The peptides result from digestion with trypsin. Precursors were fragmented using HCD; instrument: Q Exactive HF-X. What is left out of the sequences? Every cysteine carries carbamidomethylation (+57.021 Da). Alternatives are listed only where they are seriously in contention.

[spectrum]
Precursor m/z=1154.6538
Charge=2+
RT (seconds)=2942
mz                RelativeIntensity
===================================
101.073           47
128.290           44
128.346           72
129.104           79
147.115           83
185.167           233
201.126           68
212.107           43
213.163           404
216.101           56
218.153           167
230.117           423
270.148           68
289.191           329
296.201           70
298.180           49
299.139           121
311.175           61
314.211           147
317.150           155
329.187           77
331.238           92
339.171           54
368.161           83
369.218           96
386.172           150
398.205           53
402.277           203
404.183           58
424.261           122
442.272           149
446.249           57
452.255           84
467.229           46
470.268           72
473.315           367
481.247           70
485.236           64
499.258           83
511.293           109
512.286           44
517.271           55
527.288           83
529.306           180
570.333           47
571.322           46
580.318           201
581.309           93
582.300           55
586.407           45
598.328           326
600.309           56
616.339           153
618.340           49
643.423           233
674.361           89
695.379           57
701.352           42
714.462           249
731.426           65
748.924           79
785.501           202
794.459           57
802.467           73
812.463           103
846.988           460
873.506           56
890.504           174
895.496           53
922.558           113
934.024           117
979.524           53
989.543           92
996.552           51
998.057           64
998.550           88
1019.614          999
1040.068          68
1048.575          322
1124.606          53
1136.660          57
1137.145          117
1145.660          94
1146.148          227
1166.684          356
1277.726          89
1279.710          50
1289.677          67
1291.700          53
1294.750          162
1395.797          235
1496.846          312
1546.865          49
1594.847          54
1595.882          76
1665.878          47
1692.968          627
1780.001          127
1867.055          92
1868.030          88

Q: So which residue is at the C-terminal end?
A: The residue is lysine (K).

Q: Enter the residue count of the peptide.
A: A total of 23 residues.

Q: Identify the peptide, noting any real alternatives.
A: IVTQSSPVTTQFPHAAGIALAAK (confidence 99%)

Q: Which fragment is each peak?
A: Q immonium (101.07); y1-H2O (129.10); y1 (147.12); a2 (185.17); y2-NH3 (201.13); internal TQ-H2O (212.11); b2 (213.16); internal QS (216.10); y2 (218.15); internal TQ (230.12); y3 (289.19); b3-H2O (296.20); internal PVT (298.18); internal TQS-H2O (299.14); internal VTQ-H2O (311.18); b3 (314.21); internal TQS (317.15); internal VTQ (329.19); y4 (402.28); internal TQSS (404.18); b4-H2O (424.26); b4 (442.27); y5 (473.32); b5-H2O (511.29); internal PVTTQ (527.29); b5 (529.31); y6 (586.41); b6-H2O (598.33); b6 (616.34); y7 (643.42); internal PVTTQF (674.36); b7-H2O (695.38); y8 (714.46); y15^2 (748.92); y9 (785.50); b8-H2O (794.46); b8 (812.46); y17^2 (846.99); y18^2 (890.50); b9-H2O (895.50); y10 (922.56); y19^2 (934.02); y20-NH3^2 (989.54); b10-H2O (996.55); y20^2 (998.06); y20^2 M+1 (998.55); y11 (1019.61); y21-NH3^2 (1040.07); y21^2 (1048.58); b11-H2O (1124.61); parent-NH3^2 (1146.15); y12 (1166.68); y13-NH3 (1277.73); y13 (1294.75); y14 (1395.80); y15 (1496.85); b15 (1594.85); b16 (1665.88); y17 (1692.97); y18 (1780.00)

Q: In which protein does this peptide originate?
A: 2-oxoisovalerate dehydrogenase subunit alpha (bkdAA, A0A2X0QP21, Brochothrix thermosphacta), residues 125 to 147; number of other genes with the same peptide: 1.

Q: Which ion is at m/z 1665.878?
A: m/z 1665.878 is due to b16, that is, the first 16 residues (IVTQSSPVTTQFPHAA), charge 1+.